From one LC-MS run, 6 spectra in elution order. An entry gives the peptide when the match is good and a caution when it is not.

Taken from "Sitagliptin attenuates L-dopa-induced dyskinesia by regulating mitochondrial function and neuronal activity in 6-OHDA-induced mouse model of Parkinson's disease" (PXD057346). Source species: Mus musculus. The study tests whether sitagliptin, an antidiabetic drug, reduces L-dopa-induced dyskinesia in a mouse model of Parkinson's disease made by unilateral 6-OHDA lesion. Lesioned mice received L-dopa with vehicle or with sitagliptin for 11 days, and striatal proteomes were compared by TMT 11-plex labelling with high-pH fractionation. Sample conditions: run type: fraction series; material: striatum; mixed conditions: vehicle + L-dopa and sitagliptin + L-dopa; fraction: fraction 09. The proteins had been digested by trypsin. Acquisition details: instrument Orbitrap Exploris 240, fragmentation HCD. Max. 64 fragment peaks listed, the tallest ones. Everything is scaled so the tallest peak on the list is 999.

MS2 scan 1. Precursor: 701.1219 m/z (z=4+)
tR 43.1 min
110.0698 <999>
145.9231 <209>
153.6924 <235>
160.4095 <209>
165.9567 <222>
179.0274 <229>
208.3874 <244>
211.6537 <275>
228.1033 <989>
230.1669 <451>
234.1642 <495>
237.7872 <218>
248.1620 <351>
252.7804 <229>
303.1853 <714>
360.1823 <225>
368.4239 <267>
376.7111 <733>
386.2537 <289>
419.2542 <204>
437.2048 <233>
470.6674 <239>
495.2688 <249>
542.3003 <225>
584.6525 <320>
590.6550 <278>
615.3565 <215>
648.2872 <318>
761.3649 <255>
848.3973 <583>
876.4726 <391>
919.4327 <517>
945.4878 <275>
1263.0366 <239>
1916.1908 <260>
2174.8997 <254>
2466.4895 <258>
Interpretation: HK(tmt)QELTEK(tmt)DTTIASLEETNR
Confidence in the match: good
Other candidates: none found
What each peak is:
110.0698 <999> (imm(H))
145.9231 <209> (?)
153.6924 <235> (?)
160.4095 <209> (?)
165.9567 <222> (?)
179.0274 <229> (?)
208.3874 <244> (?)
211.6537 <275> (?)
228.1033 <989> (?)
230.1669 <451> (whole tag)
234.1642 <495> (?)
237.7872 <218> (?)
248.1620 <351> (b2(2+))
252.7804 <229> (?)
303.1853 <714> (b3-H2O(2+))
360.1823 <225> (?)
368.4239 <267> (?)
376.7111 <733> (b4(2+))
386.2537 <289> (?)
419.2542 <204> (?)
437.2048 <233> (?)
470.6674 <239> (?)
495.2688 <249> (?)
542.3003 <225> (?)
584.6525 <320> (?)
590.6550 <278> (b11(3+))
615.3565 <215> (int. K(tmt)QE)
648.2872 <318> (y5)
761.3649 <255> (y6)
848.3973 <583> (y7)
876.4726 <391> (?)
919.4327 <517> (y8)
945.4878 <275> (?)
1263.0366 <239> (?)
1916.1908 <260> (?)
2174.8997 <254> (?)
2466.4895 <258> (?)

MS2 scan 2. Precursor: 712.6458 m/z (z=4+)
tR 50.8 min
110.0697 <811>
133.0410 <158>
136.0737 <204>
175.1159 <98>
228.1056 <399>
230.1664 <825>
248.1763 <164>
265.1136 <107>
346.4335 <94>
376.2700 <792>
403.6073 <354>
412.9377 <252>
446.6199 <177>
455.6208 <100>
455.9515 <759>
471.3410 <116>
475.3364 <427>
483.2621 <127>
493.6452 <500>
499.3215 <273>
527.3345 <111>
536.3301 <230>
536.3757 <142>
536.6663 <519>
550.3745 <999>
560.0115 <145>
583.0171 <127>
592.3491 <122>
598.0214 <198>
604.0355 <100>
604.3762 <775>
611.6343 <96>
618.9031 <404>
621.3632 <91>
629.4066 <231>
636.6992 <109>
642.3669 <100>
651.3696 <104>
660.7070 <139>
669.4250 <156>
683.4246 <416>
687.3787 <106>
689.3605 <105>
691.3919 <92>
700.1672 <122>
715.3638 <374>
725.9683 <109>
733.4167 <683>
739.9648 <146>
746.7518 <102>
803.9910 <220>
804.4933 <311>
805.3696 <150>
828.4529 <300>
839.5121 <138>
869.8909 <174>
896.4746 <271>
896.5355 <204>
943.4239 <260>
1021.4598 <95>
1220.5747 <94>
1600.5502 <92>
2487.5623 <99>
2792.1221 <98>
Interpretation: K(tmt)LTGIK(tmt)HELQANC(cam)YEEVK(tmt)
Confidence in the match: tentative
Other candidates: (tmt)-KLTGIK(tmt)HELQANC(cam)YEEVK(tmt) (tentative)
What each peak is for the first candidate:
110.0697 <811> (imm(H))
133.0410 <158> (imm(C(cam)))
136.0737 <204> (imm(Y))
175.1159 <98> (?)
228.1056 <399> (?)
230.1664 <825> (whole tag)
248.1763 <164> (?)
265.1136 <107> (?)
346.4335 <94> (?)
376.2700 <792> (y1)
403.6073 <354> (?)
412.9377 <252> (b7(3+))
446.6199 <177> (?)
455.6208 <100> (?)
455.9515 <759> (b8(3+))
471.3410 <116> (b2)
475.3364 <427> (y2)
483.2621 <127> (?)
493.6452 <500> (b9(3+))
499.3215 <273> (?)
527.3345 <111> (?)
536.3301 <230> (b10(3+))
536.3757 <142> (?)
536.6663 <519> (?)
550.3745 <999> (b6(2+))
560.0115 <145> (b11(3+))
583.0171 <127> (?)
592.3491 <122> (?)
598.0214 <198> (b12(3+))
604.0355 <100> (?)
604.3762 <775> (y3)
611.6343 <96> (?)
618.9031 <404> (b7(2+))
621.3632 <91> (?)
629.4066 <231> (b4)
636.6992 <109> (?)
642.3669 <100> (?)
651.3696 <104> (b13(3+))
660.7070 <139> (?)
669.4250 <156> (?)
683.4246 <416> (b8(2+))
687.3787 <106> (?)
689.3605 <105> (?)
691.3919 <92> (?)
700.1672 <122> (?)
715.3638 <374> (?)
725.9683 <109> (?)
733.4167 <683> (y4)
739.9648 <146> (b9(2+))
746.7518 <102> (?)
803.9910 <220> (b10(2+))
804.4933 <311> (b10(2+) 13C)
805.3696 <150> (?)
828.4529 <300> (?)
839.5121 <138> (b11(2+))
869.8909 <174> (?)
896.4746 <271> (y5)
896.5355 <204> (b12(2+))
943.4239 <260> (?)
1021.4598 <95> (?)
1220.5747 <94> (?)
1600.5502 <92> (?)
2487.5623 <99> (?)
2792.1221 <98> (?)

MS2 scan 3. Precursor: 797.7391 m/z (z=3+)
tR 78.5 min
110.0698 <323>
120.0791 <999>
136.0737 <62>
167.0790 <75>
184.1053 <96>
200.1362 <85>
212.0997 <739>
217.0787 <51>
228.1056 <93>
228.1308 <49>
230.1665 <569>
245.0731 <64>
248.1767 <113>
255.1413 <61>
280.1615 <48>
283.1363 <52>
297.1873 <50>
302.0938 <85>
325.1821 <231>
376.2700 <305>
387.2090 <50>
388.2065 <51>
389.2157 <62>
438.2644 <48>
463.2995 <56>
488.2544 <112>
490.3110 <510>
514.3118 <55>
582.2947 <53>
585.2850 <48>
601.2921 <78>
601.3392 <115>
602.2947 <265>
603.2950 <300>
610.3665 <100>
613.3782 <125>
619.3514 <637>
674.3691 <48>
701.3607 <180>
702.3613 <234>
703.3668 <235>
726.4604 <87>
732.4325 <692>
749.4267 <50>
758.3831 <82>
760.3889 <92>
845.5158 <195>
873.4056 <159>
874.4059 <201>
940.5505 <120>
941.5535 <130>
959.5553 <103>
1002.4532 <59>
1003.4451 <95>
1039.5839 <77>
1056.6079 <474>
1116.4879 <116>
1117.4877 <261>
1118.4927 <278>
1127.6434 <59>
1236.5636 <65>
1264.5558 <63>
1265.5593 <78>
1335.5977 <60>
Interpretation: (tmt)-DATNAGDEGGFAPNILENK(tmt)
Confidence in the match: fair
Other candidates: none found
What each peak is:
110.0698 <323> (?)
120.0791 <999> (imm(F))
136.0737 <62> (?)
167.0790 <75> (?)
184.1053 <96> (int. PN-CO)
200.1362 <85> (int. NI-CO)
212.0997 <739> (int. PN)
217.0787 <51> (int. DE-CO)
228.1056 <93> (?)
228.1308 <49> (int. NI)
230.1665 <569> (whole tag)
245.0731 <64> (int. DE)
248.1767 <113> (?)
255.1413 <61> (?)
280.1615 <48> (?)
283.1363 <52> (int. APN)
297.1873 <50> (?)
302.0938 <85> (int. GDE)
325.1821 <231> (int. PNI)
376.2700 <305> (y1)
387.2090 <50> (?)
388.2065 <51> (?)
389.2157 <62> (?)
438.2644 <48> (int. PNIL)
463.2995 <56> (?)
488.2544 <112> (?)
490.3110 <510> (y2)
514.3118 <55> (?)
582.2947 <53> (?)
585.2850 <48> (?)
601.2921 <78> (?)
601.3392 <115> (y3-H2O)
602.2947 <265> (?)
603.2950 <300> (?)
610.3665 <100> (?)
613.3782 <125> (?)
619.3514 <637> (y3)
674.3691 <48> (?)
701.3607 <180> (?)
702.3613 <234> (b5)
703.3668 <235> (?)
726.4604 <87> (?)
732.4325 <692> (y4)
749.4267 <50> (?)
758.3831 <82> (?)
760.3889 <92> (?)
845.5158 <195> (y5)
873.4056 <159> (?)
874.4059 <201> (b7)
940.5505 <120> (?)
941.5535 <130> (y6-H2O)
959.5553 <103> (y6)
1002.4532 <59> (?)
1003.4451 <95> (b8)
1039.5839 <77> (y7-NH3)
1056.6079 <474> (y7)
1116.4879 <116> (?)
1117.4877 <261> (b10)
1118.4927 <278> (b10 13C)
1127.6434 <59> (y8)
1236.5636 <65> (?)
1264.5558 <63> (b11)
1265.5593 <78> (b11 13C)
1335.5977 <60> (b12)

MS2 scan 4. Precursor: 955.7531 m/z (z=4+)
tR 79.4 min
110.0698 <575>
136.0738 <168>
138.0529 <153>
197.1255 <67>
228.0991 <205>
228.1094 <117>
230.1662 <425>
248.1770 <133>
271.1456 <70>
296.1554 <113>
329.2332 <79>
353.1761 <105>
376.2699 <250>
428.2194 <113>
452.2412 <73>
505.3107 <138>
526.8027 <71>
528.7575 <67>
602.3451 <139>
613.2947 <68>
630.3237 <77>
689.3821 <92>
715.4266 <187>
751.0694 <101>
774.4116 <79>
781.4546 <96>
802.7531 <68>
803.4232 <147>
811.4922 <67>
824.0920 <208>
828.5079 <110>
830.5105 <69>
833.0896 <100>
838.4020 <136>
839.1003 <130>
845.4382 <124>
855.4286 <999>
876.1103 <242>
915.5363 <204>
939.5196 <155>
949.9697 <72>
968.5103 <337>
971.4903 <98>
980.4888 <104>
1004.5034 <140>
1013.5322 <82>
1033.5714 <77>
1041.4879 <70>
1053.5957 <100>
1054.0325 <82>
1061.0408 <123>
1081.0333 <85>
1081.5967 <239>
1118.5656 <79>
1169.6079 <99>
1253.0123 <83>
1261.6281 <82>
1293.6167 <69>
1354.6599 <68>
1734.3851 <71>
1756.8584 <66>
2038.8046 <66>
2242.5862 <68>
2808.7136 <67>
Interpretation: (tmt)-VIC(cam)ILSHPIK(tmt)N(deam)TN(deam)DANSC(cam)QIIIPQNQVNR
Confidence in the match: speculative
Other candidates: (tmt)-VIC(cam)ILSHPIK(tmt)NTN(deam)DANSC(cam)QIIIPQNQVNR at M+1 (speculative); (tmt)-VIC(cam)ILSHPIK(tmt)N(deam)TNDANSC(cam)QIIIPQNQVNR at M+1 (speculative); (tmt)-VIC(cam)ILSHPIK(tmt)NTN(deam)DAN(deam)SC(cam)QIIIPQNQVNR (speculative)
What each peak is for the first candidate:
110.0698 <575> (imm(H))
136.0738 <168> (?)
138.0529 <153> (?)
197.1255 <67> (?)
228.0991 <205> (?)
228.1094 <117> (?)
230.1662 <425> (whole tag)
248.1770 <133> (?)
271.1456 <70> (y2-H2O)
296.1554 <113> (?)
329.2332 <79> (b1)
353.1761 <105> (?)
376.2699 <250> (?)
428.2194 <113> (y7(2+))
452.2412 <73> (?)
505.3107 <138> (?)
526.8027 <71> (b7(2+))
528.7575 <67> (?)
602.3451 <139> (b3)
613.2947 <68> (y5-NH3)
630.3237 <77> (y5)
689.3821 <92> (b14(3+))
715.4266 <187> (b4)
751.0694 <101> (b16(3+))
774.4116 <79> (?)
781.4546 <96> (?)
802.7531 <68> (?)
803.4232 <147> (?)
811.4922 <67> (?)
824.0920 <208> (?)
828.5079 <110> (b5)
830.5105 <69> (?)
833.0896 <100> (?)
838.4020 <136> (y7-NH3)
839.1003 <130> (?)
845.4382 <124> (?)
855.4286 <999> (y7)
876.1103 <242> (b19(3+))
915.5363 <204> (b6)
939.5196 <155> (?)
949.9697 <72> (?)
968.5103 <337> (y8)
971.4903 <98> (?)
980.4888 <104> (?)
1004.5034 <140> (?)
1013.5322 <82> (?)
1033.5714 <77> (b14(2+))
1041.4879 <70> (?)
1053.5957 <100> (?)
1054.0325 <82> (?)
1061.0408 <123> (?)
1081.0333 <85> (?)
1081.5967 <239> (y9)
1118.5656 <79> (?)
1169.6079 <99> (b17(2+))
1253.0123 <83> (?)
1261.6281 <82> (?)
1293.6167 <69> (?)
1354.6599 <68> (?)
1734.3851 <71> (?)
1756.8584 <66> (?)
2038.8046 <66> (?)
2242.5862 <68> (?)
2808.7136 <67> (?)

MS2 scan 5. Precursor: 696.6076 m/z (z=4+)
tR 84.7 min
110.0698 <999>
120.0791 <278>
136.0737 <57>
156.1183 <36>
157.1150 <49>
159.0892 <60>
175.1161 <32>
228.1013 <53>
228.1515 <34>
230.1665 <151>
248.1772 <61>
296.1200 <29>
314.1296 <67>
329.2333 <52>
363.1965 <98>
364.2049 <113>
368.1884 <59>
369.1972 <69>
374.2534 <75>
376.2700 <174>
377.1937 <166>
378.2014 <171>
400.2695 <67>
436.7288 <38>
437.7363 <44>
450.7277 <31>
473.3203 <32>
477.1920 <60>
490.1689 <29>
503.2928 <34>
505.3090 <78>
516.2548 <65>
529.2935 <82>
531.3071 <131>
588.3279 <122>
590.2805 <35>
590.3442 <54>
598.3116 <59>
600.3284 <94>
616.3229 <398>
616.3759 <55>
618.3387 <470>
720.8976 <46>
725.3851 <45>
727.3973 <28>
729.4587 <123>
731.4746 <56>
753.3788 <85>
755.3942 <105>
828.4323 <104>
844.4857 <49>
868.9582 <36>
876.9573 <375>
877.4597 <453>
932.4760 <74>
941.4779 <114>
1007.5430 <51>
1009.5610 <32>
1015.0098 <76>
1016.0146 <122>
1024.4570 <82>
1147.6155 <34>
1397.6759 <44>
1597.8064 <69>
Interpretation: (tmt)-VAM(ox)S(-h2o)HFEPSEYIRYDLLEK(tmt)
Confidence in the match: good
Other candidates: none found
What each peak is:
110.0698 <999> (imm(H))
120.0791 <278> (imm(F))
136.0737 <57> (imm(Y))
156.1183 <36> (?)
157.1150 <49> (?)
159.0892 <60> (?)
175.1161 <32> (?)
228.1013 <53> (?)
228.1515 <34> (?)
230.1665 <151> (whole tag)
248.1772 <61> (?)
296.1200 <29> (int. EPS-H2O)
314.1296 <67> (int. EPS)
329.2333 <52> (b1)
363.1965 <98> (?)
364.2049 <113> (?)
368.1884 <59> (b5-H2O(2+))
369.1972 <69> (?)
374.2534 <75> (?)
376.2700 <174> (y1)
377.1937 <166> (b5(2+))
378.2014 <171> (?)
400.2695 <67> (b2)
436.7288 <38> (?)
437.7363 <44> (?)
450.7277 <31> (b6(2+))
473.3203 <32> (?)
477.1920 <60> (int. PSEY)
490.1689 <29> (?)
503.2928 <34> (?)
505.3090 <78> (y2)
516.2548 <65> (?)
529.2935 <82> (b3-H2O)
531.3071 <131> (?)
588.3279 <122> (a4)
590.2805 <35> (?)
590.3442 <54> (?)
598.3116 <59> (b4-H2O)
600.3284 <94> (?)
616.3229 <398> (b4)
616.3759 <55> (?)
618.3387 <470> (?)
720.8976 <46> (?)
725.3851 <45> (a5)
727.3973 <28> (?)
729.4587 <123> (?)
731.4746 <56> (y4)
753.3788 <85> (b5)
755.3942 <105> (?)
828.4323 <104> (?)
844.4857 <49> (?)
868.9582 <36> (y12-H2O(2+))
876.9573 <375> (?)
877.4597 <453> (?)
932.4760 <74> (?)
941.4779 <114> (?)
1007.5430 <51> (?)
1009.5610 <32> (y6)
1015.0098 <76> (?)
1016.0146 <122> (y14(2+))
1024.4570 <82> (?)
1147.6155 <34> (?)
1397.6759 <44> (?)
1597.8064 <69> (?)

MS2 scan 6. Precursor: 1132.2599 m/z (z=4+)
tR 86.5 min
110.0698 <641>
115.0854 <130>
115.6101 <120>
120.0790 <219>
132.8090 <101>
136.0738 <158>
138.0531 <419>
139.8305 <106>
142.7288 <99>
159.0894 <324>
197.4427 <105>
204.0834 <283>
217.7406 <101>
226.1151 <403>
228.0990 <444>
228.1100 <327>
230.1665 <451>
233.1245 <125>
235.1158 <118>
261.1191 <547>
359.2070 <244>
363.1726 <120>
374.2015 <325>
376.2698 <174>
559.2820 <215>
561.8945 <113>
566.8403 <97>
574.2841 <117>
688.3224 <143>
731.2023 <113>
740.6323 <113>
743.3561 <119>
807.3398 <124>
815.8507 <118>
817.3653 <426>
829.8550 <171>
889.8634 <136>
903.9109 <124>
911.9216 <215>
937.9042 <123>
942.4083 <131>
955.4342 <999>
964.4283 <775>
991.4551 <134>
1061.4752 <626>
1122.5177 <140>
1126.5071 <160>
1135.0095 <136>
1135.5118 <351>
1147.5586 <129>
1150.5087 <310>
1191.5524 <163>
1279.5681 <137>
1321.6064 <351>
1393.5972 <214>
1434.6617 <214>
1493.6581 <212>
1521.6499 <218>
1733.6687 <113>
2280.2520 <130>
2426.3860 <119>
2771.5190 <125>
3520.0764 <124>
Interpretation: (tmt)-EAEEEFWQ(deam)NQHPQPYIFPDSPGGTSFERYEC(cam)YK(tmt) at M+1
Confidence in the match: good
Other candidates: none found
What each peak is:
110.0698 <641> (imm(H))
115.0854 <130> (?)
115.6101 <120> (?)
120.0790 <219> (imm(F))
132.8090 <101> (?)
136.0738 <158> (imm(Y))
138.0531 <419> (?)
139.8305 <106> (?)
142.7288 <99> (?)
159.0894 <324> (imm(W))
197.4427 <105> (?)
204.0834 <283> (?)
217.7406 <101> (?)
226.1151 <403> (int. PQ)
228.0990 <444> (?)
228.1100 <327> (?)
230.1665 <451> (whole tag)
233.1245 <125> (int. PY-CO)
235.1158 <118> (int. HP)
261.1191 <547> (int. PY)
359.2070 <244> (b1)
363.1726 <120> (int. QHP)
374.2015 <325> (int. PYI)
376.2698 <174> (y1)
559.2820 <215> (b3)
561.8945 <113> (?)
566.8403 <97> (?)
574.2841 <117> (y6(2+))
688.3224 <143> (b4)
731.2023 <113> (?)
740.6323 <113> (?)
743.3561 <119> (?)
807.3398 <124> (?)
815.8507 <118> (?)
817.3653 <426> (b5)
829.8550 <171> (b11(2+))
889.8634 <136> (?)
903.9109 <124> (?)
911.9216 <215> (y13(2+))
937.9042 <123> (?)
942.4083 <131> (b13(2+))
955.4342 <999> (y14(2+))
964.4283 <775> (b6)
991.4551 <134> (y5)
1061.4752 <626> (y16(2+))
1122.5177 <140> (a7)
1126.5071 <160> (?)
1135.0095 <136> (y17(2+))
1135.5118 <351> (y17(2+) 13C)
1147.5586 <129> (y6)
1150.5087 <310> (b7)
1191.5524 <163> (y18(2+))
1279.5681 <137> (?)
1321.6064 <351> (y20(2+))
1393.5972 <214> (b9)
1434.6617 <214> (?)
1493.6581 <212> (y9-NH3)
1521.6499 <218> (b10)
1733.6687 <113> (?)
2280.2520 <130> (?)
2426.3860 <119> (?)
2771.5190 <125> (?)
3520.0764 <124> (?)